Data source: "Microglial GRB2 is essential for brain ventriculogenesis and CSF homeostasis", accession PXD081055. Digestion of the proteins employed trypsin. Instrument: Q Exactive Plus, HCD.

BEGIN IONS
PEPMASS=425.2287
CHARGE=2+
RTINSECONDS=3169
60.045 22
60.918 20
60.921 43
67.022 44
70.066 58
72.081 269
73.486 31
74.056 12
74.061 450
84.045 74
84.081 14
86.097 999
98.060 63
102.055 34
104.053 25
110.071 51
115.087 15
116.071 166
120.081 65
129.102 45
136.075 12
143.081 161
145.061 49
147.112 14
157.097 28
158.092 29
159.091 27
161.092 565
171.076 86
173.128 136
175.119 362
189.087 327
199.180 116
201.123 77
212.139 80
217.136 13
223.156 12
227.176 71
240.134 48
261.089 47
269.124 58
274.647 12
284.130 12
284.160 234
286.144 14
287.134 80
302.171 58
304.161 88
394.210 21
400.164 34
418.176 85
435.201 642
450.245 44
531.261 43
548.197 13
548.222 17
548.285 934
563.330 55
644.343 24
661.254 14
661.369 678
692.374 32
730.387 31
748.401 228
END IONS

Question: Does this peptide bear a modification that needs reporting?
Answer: Yes. The peptide carries the following: carbamidomethylation on C5.

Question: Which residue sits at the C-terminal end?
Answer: The residue is lysine (K).

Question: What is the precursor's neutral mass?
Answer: Computed: 848.443 Da. Method: (m/z − 1.00728) × 2.

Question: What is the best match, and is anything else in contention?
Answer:
  TSIQC[+57.0215]LK	0.85
  none of these	0.15

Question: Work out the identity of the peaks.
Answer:
- S immonium, 60.045
- a1, 74.061
- Q-NH3 immonium, 84.045
- K-NH3 immonium, 84.081
- L/I immonium, 86.097
- y1-H2O, 129.102
- y1, 147.112
- a2, 161.092
- b2-H2O, 171.076
- internal SI-CO, 173.128
- b2, 189.087
- internal SI, 201.123
- y4 2+, 274.647
- b3-H2O, 284.160
- b3, 302.171
- y4-NH3, 531.261
- y4, 548.285
- y5-NH3, 644.343
- y5, 661.369
- y6-H2O, 730.387
- y6, 748.401